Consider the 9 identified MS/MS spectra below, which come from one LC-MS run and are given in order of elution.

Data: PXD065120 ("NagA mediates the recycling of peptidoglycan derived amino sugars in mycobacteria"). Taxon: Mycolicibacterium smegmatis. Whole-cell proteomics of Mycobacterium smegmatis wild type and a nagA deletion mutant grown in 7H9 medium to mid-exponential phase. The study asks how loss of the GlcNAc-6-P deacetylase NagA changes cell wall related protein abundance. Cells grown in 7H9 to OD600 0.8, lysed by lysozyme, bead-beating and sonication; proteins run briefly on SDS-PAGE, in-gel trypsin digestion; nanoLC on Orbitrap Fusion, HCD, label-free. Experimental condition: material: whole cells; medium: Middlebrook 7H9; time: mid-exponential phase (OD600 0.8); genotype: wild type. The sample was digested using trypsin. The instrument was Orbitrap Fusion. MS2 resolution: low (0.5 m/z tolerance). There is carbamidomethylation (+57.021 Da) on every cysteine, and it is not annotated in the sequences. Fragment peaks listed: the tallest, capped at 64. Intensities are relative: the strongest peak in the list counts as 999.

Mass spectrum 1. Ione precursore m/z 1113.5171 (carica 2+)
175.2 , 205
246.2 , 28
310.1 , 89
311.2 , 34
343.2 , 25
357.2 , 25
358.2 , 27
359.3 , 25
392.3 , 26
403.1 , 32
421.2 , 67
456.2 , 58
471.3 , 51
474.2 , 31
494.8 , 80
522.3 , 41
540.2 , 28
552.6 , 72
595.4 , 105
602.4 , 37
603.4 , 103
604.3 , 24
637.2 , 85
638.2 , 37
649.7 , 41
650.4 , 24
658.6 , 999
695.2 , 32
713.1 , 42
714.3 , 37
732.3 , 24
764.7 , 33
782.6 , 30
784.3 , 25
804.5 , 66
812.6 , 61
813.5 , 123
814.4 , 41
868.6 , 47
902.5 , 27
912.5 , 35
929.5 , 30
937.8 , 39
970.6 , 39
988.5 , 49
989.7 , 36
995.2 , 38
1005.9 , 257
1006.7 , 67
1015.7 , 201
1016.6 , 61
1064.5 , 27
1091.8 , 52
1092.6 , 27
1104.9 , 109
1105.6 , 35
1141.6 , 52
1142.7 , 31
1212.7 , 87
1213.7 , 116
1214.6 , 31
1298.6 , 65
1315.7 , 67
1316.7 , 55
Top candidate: TDVSAQPPDPDDNRDVLTDR
Confidence in the match: 90%
Matched peaks: 175.2 y1; 603.4 y5; 988.5 y8; 1315.7 y11; 658.6 y11(2+); 912.5 y16(2+); 1005.9 y18(2+); 403.1 b4; 474.2 b5; 602.4 b6; 970.6 y8-H2O; 1298.6 y11-NH3; 456.2 b5-H2O; 604.3 y5 M+1; 989.7 y8 M+1; 1316.7 y11 M+1

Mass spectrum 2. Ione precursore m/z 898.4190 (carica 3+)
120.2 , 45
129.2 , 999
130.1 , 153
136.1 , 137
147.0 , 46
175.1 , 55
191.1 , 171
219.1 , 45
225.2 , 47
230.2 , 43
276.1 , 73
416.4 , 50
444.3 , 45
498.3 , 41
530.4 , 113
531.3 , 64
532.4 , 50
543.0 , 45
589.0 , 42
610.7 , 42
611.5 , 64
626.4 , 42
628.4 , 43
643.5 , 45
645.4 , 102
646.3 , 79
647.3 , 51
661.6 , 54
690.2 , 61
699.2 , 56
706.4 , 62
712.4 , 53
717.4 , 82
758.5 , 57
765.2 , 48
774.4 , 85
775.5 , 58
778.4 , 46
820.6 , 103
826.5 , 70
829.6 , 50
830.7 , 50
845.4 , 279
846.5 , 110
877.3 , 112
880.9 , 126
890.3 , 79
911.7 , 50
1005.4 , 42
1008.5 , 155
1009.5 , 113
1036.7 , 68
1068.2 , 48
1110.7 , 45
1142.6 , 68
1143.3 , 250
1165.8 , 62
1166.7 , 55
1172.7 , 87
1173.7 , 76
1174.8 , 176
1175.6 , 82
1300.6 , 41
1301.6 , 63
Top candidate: AFKPDM[Oxidation]SDKELDEYYAEDNLRK
Confidence in the match: 99%
Matched peaks: 147.0 y1; 416.4 y3; 530.4 y4; 645.4 y5; 774.4 y6; 845.4 y7; 1008.5 y8; 1300.6 y10; 829.6 y13(2+); 1068.2 y17(2+); 219.1 b2; 444.3 b4; 129.2 y1-H2O; 820.6 y13-H2O(2+); 890.3 b8-H2O; 191.1 a2; 120.2 imm F; 136.1 imm Y; 846.5 y7 M+1; 1009.5 y8 M+1

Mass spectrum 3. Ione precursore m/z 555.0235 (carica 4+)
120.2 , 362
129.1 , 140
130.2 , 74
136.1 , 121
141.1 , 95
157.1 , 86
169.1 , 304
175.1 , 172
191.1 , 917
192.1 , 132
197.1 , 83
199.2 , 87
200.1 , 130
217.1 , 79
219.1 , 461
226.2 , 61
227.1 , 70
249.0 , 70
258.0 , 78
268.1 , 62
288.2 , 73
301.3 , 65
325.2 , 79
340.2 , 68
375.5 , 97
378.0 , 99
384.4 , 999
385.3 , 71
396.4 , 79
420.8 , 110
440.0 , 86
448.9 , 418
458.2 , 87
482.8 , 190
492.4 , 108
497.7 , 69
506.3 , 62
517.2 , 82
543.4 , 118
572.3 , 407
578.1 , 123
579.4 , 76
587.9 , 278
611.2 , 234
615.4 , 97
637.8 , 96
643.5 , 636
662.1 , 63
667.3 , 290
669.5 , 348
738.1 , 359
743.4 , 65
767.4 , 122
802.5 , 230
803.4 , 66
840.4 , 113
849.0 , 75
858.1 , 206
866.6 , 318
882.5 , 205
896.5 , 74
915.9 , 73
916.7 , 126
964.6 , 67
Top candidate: AFAPVQEHYYDEPPRIER
Confidence in the match: 99%
Matched peaks: 175.1 y1; 767.4 y6; 384.4 y6(2+); 896.5 y7; 448.9 y7(2+); 506.3 y8(2+); 587.9 y9(2+); 669.5 y10(2+); 738.1 y11(2+); 492.4 y11(3+); 802.5 y12(2+); 866.6 y13(2+); 578.1 y13(3+); 915.9 y14(2+); 611.2 y14(3+); 964.6 y15(2+); 643.5 y15(3+); 667.3 y16(3+); 219.1 b2; 743.4 b7; 157.1 y1-H2O; 191.1 a2; 458.2 a5; 120.2 imm F; 136.1 imm Y

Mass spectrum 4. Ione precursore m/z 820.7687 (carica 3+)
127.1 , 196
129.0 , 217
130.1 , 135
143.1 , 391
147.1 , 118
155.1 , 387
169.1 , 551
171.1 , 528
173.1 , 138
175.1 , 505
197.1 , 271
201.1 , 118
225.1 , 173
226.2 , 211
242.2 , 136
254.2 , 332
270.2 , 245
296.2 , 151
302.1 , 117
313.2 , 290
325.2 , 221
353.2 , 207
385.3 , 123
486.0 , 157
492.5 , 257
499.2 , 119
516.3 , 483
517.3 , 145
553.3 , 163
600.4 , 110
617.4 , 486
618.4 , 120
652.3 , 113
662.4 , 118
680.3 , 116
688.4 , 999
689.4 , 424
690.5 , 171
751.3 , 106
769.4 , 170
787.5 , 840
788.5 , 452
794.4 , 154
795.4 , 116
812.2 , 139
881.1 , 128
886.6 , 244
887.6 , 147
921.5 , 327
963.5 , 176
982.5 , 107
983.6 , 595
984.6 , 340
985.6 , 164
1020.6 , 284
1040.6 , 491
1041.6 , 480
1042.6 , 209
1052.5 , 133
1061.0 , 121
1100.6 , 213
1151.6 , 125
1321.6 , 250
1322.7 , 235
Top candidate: VAVAAGESHVVDEGVGPVVATPIMR
Confidence in the match: 99%
Matched peaks: 175.1 y1; 516.3 y4; 617.4 y5; 688.4 y6; 787.5 y7; 886.6 y8; 983.6 y9; 492.5 y9(2+); 1040.6 y10; 1061.0 y21(2+); 171.1 b2; 270.2 b3; 921.5 b10; 1020.6 b11; 1321.6 b14; 769.4 y7-H2O; 143.1 a2; 242.2 a3; 313.2 a4; 517.3 y4 M+1; 618.4 y5 M+1; 689.4 y6 M+1; 788.5 y7 M+1; 887.6 y8 M+1; 984.6 y9 M+1; 1322.7 b14 M+1

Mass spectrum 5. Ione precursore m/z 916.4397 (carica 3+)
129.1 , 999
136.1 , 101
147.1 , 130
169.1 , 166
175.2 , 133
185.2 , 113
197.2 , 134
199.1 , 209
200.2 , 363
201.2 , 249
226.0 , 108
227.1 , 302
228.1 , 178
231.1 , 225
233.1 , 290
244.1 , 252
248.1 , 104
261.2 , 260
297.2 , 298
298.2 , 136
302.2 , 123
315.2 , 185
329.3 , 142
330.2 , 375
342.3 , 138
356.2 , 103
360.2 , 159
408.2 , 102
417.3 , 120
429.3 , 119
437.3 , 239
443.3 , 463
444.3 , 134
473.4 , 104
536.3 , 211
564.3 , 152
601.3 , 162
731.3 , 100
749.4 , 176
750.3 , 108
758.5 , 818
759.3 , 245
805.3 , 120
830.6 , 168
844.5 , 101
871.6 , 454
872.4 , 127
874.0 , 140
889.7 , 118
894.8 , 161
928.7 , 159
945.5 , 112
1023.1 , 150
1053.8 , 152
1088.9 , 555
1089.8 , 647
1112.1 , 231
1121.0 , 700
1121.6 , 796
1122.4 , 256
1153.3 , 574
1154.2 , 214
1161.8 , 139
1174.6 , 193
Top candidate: FGPYVTEVLPEPEDGGDDGTAGTPAKK
Confidence in the match: 90%
Matched peaks: 147.1 y1; 443.3 y4; 601.3 y6; 830.6 y9; 945.5 y10; 473.4 y10(2+); 1174.6 y13; 758.5 y16(2+); 871.6 y18(2+); 302.2 b3; 564.3 b5; 844.5 b16(2+); 1153.3 b23(2+); 129.1 y1-H2O; 536.3 a5; 136.1 imm Y; 444.3 y4 M+1

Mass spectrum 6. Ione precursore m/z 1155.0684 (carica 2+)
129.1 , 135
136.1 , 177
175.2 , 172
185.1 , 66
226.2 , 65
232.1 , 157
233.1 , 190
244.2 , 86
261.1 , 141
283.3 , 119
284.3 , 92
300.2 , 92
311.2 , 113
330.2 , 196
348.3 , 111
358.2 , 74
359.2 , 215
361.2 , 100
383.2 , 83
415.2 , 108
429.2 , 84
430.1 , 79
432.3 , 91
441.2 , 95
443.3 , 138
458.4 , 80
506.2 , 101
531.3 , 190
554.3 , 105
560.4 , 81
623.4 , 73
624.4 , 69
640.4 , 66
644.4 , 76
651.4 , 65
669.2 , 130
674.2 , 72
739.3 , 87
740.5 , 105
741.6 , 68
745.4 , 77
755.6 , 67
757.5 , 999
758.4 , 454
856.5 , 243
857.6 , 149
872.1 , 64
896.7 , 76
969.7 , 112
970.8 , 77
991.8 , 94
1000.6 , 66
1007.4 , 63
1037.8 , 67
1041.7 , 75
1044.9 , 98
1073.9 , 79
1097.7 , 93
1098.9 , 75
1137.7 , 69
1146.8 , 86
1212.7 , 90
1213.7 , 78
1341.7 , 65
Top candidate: YFQDDVLSEDKLVPEGIEGR
Confidence in the match: 99%
Matched peaks: 175.2 y1; 232.1 y2; 361.2 y3; 531.3 y5; 757.5 y7; 856.5 y8; 969.7 y9; 1097.7 y10; 1212.7 y11; 1341.7 y12; 311.2 b2; 554.3 b4; 669.2 b5; 651.4 b5-H2O; 283.3 a2; 740.5 y7-NH3 or a6; 758.4 y7 M+1; 857.6 y8 M+1; 970.8 y9 M+1; 1098.9 y10 M+1; 1213.7 y11 M+1

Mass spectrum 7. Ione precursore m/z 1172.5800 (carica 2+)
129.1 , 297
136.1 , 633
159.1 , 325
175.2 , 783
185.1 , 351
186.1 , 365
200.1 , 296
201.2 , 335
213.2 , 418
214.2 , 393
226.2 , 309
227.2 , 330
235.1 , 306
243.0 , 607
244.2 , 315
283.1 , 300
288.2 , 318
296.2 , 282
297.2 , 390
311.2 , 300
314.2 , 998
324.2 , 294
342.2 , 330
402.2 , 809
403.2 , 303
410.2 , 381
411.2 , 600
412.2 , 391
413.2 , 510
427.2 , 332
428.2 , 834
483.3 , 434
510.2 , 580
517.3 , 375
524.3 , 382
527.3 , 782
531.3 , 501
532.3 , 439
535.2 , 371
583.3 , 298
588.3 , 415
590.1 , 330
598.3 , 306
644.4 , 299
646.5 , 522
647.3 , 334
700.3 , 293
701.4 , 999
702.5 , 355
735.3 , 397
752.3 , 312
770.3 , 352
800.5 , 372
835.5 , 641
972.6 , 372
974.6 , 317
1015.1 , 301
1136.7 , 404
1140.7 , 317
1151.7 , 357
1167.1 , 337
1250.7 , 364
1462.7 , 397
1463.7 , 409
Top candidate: NAQNVANGLPDDYATVLADVQR
Confidence in the match: 99%
Matched peaks: 175.2 y1; 402.2 y3; 517.3 y4; 588.3 y5; 701.4 y6; 800.5 y7; 972.6 y9; 1250.7 y11; 1462.7 y13; 186.1 b2; 314.2 b3; 428.2 b4; 527.3 b5; 598.3 b6; 296.2 b3-H2O; 410.2 b4-H2O; 411.2 b4-NH3; 752.3 b8-NH3; 136.1 imm Y; 403.2 y3 M+1; 702.5 y6 M+1; 1463.7 y13 M+1

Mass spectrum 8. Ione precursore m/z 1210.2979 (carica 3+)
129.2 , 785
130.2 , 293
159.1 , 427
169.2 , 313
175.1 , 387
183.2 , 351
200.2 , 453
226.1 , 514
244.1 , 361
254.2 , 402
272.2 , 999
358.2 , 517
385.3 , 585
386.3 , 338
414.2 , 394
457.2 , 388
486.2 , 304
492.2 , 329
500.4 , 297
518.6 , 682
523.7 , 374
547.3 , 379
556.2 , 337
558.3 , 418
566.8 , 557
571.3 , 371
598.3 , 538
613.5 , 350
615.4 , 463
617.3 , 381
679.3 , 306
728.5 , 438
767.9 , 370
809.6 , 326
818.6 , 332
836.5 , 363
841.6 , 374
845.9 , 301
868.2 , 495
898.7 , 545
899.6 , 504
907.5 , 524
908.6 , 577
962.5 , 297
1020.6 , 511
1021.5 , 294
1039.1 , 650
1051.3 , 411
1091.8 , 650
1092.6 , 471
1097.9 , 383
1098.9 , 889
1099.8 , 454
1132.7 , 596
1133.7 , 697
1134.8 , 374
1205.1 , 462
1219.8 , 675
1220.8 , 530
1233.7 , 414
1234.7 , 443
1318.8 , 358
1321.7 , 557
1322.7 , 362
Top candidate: GAVWALTHALATEMGTDGITVNTVSPHGIITEIPR
Confidence in the match: 98%
Matched peaks: 175.1 y1; 272.2 y2; 385.3 y3; 615.4 y5; 728.5 y6; 841.6 y7; 898.7 y8; 1132.7 y10; 1219.8 y11; 1318.8 y12; 129.2 b2; 414.2 b4; 598.3 b6; 836.5 b8; 907.5 b9; 1020.6 b10; 1321.7 b13; 254.2 y2-H2O; 200.2 a3; 159.1 imm W; 1021.5 b10 M+1; 1220.8 y11 M+1; 1322.7 b13 M+1

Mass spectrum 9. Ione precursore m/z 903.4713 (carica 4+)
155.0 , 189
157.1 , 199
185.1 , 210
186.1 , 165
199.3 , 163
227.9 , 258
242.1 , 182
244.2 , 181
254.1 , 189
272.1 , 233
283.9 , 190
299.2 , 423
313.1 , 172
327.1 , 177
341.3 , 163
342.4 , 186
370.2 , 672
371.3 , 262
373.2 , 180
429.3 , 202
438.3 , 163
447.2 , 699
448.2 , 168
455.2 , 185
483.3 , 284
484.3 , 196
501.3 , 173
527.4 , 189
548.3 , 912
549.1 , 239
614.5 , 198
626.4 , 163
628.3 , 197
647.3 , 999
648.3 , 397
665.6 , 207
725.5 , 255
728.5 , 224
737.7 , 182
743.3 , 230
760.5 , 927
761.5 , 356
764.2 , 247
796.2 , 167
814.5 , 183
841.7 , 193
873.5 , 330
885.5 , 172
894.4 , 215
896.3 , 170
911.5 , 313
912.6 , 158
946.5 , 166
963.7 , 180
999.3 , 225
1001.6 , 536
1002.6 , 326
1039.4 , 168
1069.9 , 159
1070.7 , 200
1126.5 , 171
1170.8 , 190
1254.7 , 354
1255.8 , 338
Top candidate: ALNALNSQVMTEVTAAAAELDKDPGVGAIIVTGNEK
Confidence in the match: 90%
Matched peaks: 447.2 y4; 548.3 y5; 647.3 y6; 760.5 y7; 873.5 y8; 1001.6 y10; 501.3 y10(2+); 1254.7 y13; 963.7 y19(2+); 999.3 y20(2+); 185.1 b2; 299.2 b3; 370.2 b4; 483.3 b5; 911.5 b9; 373.2 y3-NH3; 429.3 y4-H2O; 157.1 a2; 448.2 y4 M+1; 549.1 y5 M+1; 648.3 y6 M+1; 761.5 y7 M+1; 912.6 b9 M+1; 1002.6 y10 M+1; 1255.8 y13 M+1